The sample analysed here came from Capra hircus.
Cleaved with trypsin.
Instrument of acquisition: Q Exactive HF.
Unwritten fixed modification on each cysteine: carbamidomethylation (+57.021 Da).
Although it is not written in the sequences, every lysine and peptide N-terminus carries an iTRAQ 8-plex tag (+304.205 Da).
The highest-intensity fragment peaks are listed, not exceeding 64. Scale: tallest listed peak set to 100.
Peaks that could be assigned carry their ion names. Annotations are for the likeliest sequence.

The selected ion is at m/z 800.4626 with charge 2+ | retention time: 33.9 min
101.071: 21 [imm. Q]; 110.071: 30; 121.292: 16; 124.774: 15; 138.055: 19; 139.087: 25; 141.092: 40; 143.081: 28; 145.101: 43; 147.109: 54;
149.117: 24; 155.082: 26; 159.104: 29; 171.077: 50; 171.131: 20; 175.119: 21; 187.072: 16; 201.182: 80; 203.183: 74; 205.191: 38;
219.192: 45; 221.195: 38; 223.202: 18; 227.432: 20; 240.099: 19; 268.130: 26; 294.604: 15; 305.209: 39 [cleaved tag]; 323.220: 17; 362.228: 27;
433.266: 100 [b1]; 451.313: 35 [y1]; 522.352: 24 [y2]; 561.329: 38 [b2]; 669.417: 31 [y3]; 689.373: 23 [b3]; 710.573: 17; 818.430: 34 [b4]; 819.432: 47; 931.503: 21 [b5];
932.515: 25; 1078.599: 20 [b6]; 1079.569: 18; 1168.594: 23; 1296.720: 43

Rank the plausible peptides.
QQQELFAK
Est. probability: 0.99

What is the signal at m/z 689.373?
m/z 689.373 is identified as b3, representing the first 3 residues (QQQ), charge 1+.